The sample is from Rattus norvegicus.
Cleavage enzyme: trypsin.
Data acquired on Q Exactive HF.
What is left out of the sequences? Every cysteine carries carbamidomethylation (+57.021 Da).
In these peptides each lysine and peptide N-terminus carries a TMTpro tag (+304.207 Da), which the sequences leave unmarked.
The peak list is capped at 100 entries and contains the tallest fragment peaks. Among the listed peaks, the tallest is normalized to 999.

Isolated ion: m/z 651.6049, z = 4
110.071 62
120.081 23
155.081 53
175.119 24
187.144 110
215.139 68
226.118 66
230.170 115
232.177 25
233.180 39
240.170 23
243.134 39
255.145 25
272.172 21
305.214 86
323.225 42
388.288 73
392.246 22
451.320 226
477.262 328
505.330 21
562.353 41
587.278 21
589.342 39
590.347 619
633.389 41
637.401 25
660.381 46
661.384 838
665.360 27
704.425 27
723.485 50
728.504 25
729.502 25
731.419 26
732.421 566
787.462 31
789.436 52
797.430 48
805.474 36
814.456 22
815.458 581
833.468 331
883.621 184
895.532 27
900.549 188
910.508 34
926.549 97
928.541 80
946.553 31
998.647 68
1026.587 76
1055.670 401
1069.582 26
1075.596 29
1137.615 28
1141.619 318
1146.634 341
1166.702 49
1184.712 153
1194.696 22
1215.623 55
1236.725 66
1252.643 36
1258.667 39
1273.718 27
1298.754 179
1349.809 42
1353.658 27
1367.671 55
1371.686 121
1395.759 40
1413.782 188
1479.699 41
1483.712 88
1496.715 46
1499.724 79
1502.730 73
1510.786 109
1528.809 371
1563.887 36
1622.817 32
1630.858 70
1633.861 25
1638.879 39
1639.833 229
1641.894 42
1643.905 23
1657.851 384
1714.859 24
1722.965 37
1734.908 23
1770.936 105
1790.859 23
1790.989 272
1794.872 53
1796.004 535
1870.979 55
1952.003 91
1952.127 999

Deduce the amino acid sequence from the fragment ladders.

For precursor m/z 651.6049 and charge 4+: neutral mass 2602.390 Da.

y fragments, read from the C-terminus, starting with one water and one proton (19.018):
y1 451.320: +432.302 = K(+304.21)
y2 883.621: +432.301 = K(+304.21)
y3 998.647: +115.026 = D
y4 1055.670: +57.023 = G
y5 1184.712: +129.042 = E
y6 1298.754: +114.042 = N
y7 1413.782: +115.028 = D
y8 1528.809: +115.027 = D
y9 1657.851: +129.042 = E
y10 1770.936: +113.085 = L/I
Final y -> MH+: 832.46 = an unresolved gap

b ions read from the N-terminal end; the starting point is a proton (1.007):
b2 477.262: +476.255 = possibly D + G, after taking off the terminal +304.21 (order not shown)
b3 590.347: +113.085 = L/I
b4 661.384: +71.037 = A
b5 732.421: +71.037 = A
b6 833.468: +101.047 = T
b7 946.553: +113.085 = L/I
b8 1075.596: +129.043 = E

Reading, N- to C-terminus: <476.255>LAATLEDDNEGDKK (unresolved stretches are given as masses). L stands for leucine or isoleucine, which have the same mass.

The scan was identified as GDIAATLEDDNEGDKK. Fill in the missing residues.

The gap of 476.255 is (+304.21)-GD, calculated 476.256.
The whole peptide comes to 2602.391 Da, against 2602.390 measured.

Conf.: 0.99
Peak annotations: TL-CO internal 187.14 | TL internal 215.14 | LE internal 243.13 | cleaved tag 305.21 | y(1) 451.32 | b(2) 477.26 | a(3) 562.35 | b(3) 590.35 | a(4) 633.39 | b(4) 661.38 | a(5) 704.43 | b(5) 732.42 | a(6) 805.47 | b(6)-H2O 815.46 | b(6) 833.47 | y(2) 883.62 | b(7)-H2O 928.54 | b(7) 946.55 | y(3) 998.65 | y(4) 1055.67 | b(8) 1075.60 | y(5)-H2O 1166.70 | y(5) 1184.71 | y(6) 1298.75 | y(7) 1413.78 | y(8)-H2O 1510.79 | y(8) 1528.81 | y(9)-H2O 1639.83 | y(9) 1657.85 | y(10) 1770.94